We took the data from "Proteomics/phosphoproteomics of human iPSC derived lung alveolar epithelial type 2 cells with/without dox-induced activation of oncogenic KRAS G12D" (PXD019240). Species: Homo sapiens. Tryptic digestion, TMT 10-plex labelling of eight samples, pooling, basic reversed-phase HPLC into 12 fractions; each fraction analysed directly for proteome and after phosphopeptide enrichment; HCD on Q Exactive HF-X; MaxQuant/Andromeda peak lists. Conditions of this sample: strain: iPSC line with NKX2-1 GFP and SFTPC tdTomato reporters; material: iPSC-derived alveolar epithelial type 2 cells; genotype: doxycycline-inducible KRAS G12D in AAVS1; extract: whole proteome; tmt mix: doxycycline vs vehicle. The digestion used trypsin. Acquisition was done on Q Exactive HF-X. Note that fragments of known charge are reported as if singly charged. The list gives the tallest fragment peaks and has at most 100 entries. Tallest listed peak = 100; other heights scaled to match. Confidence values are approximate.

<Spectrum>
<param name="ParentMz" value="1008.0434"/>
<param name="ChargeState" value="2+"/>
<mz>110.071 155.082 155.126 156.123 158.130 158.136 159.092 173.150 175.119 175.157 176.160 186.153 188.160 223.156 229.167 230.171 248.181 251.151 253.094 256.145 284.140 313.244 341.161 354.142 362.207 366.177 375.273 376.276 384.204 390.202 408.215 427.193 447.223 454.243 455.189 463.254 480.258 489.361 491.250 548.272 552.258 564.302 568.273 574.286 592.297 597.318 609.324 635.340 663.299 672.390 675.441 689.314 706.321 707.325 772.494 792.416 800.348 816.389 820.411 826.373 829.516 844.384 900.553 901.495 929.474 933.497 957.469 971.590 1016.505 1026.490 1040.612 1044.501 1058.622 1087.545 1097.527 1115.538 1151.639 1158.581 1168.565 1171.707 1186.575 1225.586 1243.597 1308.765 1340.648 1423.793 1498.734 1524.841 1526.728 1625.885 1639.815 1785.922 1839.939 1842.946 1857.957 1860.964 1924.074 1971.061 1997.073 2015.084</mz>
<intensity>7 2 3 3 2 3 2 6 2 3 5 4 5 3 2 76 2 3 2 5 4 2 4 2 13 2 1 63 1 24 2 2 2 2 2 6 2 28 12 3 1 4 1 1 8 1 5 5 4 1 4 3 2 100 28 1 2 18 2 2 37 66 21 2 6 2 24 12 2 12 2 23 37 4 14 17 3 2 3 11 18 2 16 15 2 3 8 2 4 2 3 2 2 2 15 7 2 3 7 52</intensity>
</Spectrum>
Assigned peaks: 376.276 y1 +K(+229.16), 489.361 y2 +L, 675.441 y3 +W, 772.494 y4 +P, 829.516 y5 +G, 900.553 y6 +A, 971.590 y7 +A, 1058.622 y8 +S, 1171.707 y9 +I, 1308.765 y10 +H, 1423.793 y11 +D, 1524.841 y12 +T, 1625.885 y13 +T, 390.202 b1 +(+229.16)-C(+57.02), 491.250 b2 +T, 592.297 b3 +T, 707.325 b4 +D, 844.384 b5 +H, 957.469 b6 +I, 1044.501 b7 +S, 1115.538 b8 +A, 1186.575 b9 +A, 1243.597 b10 +G, 1340.648 b11 +P, 1526.728 b12 +W, 1639.815 b13 +L, 820.411 b13++, 1040.612 y8-H2O, 574.286 b3-H2O, 689.314 b4-H2O, 826.373 b5-H2O, 1026.490 b7-H2O, 1097.527 b8-H2O, 1168.565 b9-H2O, 1225.586 b10-H2O, 362.207 a1, 463.254 a2, 564.302 a3, 816.389 a5, 929.474 a6, 1016.505 a7, 1087.545 a8, 1158.581 a9, 1498.734 a12, 2015.084 prec, 155.082 internal-GP, 223.156 internal-HI-CO, 251.151 internal-HI, 253.094 internal-DH, 256.145 internal-PW-CO, 284.140 internal-PW, 341.161 internal-GPW, 354.142 internal-TDH, 366.177 internal-DHI, 454.243 internal-GPWL, 455.189 internal-TTDH, 110.071 H immonium, 159.092 W immonium, 230.171 cleaved tag
Peptide: (+229.16)-C(+57.02)TTDHISAAGPWLK(+229.16)
Estimated confidence: near certain, 99%
Modified residues: a TMT 6/10/11-plex tag on the N-terminus, carbamidomethylation on C1 and a TMT 6/10/11-plex tag on K14; Calculated mass: 2014.0712 Da; Error: +0.5 ppm; Explained intensity: 87%; Bond coverage: 13 of 13; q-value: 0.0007; Source protein: Aconitate hydratase, mitochondrial (ACO2, Q99798); Protein positions: 592-605; Organism: Homo sapiens